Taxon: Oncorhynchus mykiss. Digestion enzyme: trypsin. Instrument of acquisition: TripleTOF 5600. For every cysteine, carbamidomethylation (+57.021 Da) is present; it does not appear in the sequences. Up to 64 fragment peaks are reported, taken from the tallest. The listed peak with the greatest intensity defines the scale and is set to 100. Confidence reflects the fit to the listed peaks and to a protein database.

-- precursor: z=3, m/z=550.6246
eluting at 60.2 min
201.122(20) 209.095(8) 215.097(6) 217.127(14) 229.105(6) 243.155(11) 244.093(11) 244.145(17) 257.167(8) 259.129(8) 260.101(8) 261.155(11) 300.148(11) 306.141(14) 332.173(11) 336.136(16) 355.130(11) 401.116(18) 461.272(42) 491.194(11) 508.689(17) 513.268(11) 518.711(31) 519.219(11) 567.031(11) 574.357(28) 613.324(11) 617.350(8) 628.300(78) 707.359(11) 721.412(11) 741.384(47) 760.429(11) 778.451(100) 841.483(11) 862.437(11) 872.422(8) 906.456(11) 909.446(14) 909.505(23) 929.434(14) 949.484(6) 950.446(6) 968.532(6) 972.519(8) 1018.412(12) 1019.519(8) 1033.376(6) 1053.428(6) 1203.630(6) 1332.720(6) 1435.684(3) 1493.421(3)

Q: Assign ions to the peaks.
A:
261.155 → y(2)
461.272 → y(4)
574.357 → y(5)
721.412 → y(6)
778.451 → y(7)
513.268 → b(4)
628.300 → b(5)
741.384 → b(6)
872.422 → b(7)
929.434 → b(8)
760.429 → y(7)-H2O
306.141 → b(5)-NH3²⁺
201.122 → internal-TV
244.093 → internal-QD
336.136 → internal-MGF

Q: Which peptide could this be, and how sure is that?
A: KQQQDIMGFLTVNK
Certainty: 0.99